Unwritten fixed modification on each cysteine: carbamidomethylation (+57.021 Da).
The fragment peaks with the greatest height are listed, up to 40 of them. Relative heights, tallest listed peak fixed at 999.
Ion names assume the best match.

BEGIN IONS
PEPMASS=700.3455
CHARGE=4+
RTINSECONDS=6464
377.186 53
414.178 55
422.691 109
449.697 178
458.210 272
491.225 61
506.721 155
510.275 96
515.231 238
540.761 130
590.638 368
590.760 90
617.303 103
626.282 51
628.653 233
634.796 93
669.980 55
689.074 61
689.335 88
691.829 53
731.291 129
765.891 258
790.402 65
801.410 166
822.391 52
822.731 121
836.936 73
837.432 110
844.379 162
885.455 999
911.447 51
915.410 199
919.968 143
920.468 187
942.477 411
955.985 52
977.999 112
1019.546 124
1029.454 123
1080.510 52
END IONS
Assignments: 414.178 (b8-NH3²⁺); 422.691 (b8²⁺); 449.697 (b9-NH3²⁺); 458.210 (b9²⁺); 506.721 (b10-NH3²⁺); 515.231 (b10²⁺); 590.638 (y16³⁺); 590.760 (b12-NH3²⁺); 626.282 (b13-NH3²⁺); 628.653 (y17³⁺); 634.796 (b13²⁺); 731.291 (b7); 765.891 (y13²⁺); 801.410 (y14²⁺); 836.936 (y15²⁺); 837.432 (y15²⁺ isotope); 844.379 (b8); 885.455 (y16²⁺); 915.410 (b9); 942.477 (y17²⁺); 977.999 (y18²⁺); 1029.454 (b10)
Top candidate: RGNAGDCLANPAAPWGQGIDMERTLK (90%)
Calculated mass: 2797.3388 Da
Explained intensity: 75%
Backbone bonds with an ion: 7 of 25
Order not shown by the fragments: R1-C7, P14-K26

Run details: Material from Mus musculus was analysed. Experimental condition: run type: fraction series; strain: C57BL/6; material: cerebellum; extract: synaptosome fraction; treatment: DSSO cross-linking; fraction: SCX fraction 19. The enzyme used for digestion was trypsin. Fragmentation was carried out by CID, with LTQ Orbitrap Elite as the instrument.